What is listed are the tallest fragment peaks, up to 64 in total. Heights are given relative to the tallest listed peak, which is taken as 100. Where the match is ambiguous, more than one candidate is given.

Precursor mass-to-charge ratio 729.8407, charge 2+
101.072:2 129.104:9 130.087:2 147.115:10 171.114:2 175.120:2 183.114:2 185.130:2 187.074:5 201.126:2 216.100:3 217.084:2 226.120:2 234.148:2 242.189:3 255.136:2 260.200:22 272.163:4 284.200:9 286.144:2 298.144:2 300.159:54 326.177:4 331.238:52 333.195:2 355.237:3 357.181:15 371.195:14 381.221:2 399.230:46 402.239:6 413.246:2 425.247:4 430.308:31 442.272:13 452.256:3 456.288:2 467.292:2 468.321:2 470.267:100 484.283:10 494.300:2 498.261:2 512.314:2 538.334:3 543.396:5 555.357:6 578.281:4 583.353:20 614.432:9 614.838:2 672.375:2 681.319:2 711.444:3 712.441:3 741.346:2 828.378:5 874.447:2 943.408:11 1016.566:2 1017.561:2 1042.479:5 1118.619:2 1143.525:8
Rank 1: N[Deamidated]TVTVDSYGSGMAR, probability 0.85
Modified residues: deamidation on N1
Molecular formula: C59H95N17O24S
Calculated monoisotopic mass: 1457.6457 Da
Error: +14.5 ppm
Intensity explained: 8%
Backbone bonds with an ion: 8 of 13
Measured neutral mass: 1457.667 Da
Peak labels:
101.072 2 none
129.104 9 none
130.087 2 none
147.115 10 none
171.114 2 none
175.120 2 y1
183.114 2 none
185.130 2 none
187.074 5 none
201.126 2 none
216.100 3 none
217.084 2 b2
226.120 2 none
234.148 2 none
242.189 3 none
255.136 2 none
260.200 22 none
272.163 4 none
284.200 9 none
286.144 2 none
298.144 2 b3-H2O
300.159 54 none
326.177 4 none
331.238 52 none
333.195 2 none
355.237 3 none
357.181 15 none
371.195 14 none
381.221 2 none
399.230 46 none
402.239 6 none
413.246 2 none
425.247 4 none
430.308 31 none
442.272 13 none
452.256 3 none
456.288 2 none
467.292 2 none
468.321 2 none
470.267 100 none
484.283 10 none
494.300 2 none
498.261 2 b5-H2O
512.314 2 none
538.334 3 none
543.396 5 none
555.357 6 none
578.281 4 y6
583.353 20 none
614.432 9 none
614.838 2 none
672.375 2 none
681.319 2 none
711.444 3 none
712.441 3 none
741.346 2 y7
828.378 5 y8
874.447 2 none
943.408 11 y9
1016.566 2 none
1017.561 2 none
1042.479 5 y10
1118.619 2 none
1143.525 8 y11

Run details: Sample conditions: material: bacterial cells; medium: meat simulation medium; time: exponential growth phase. For digestion, trypsin was used. MS/MS on Q Exactive HF-X, fragmentation by HCD.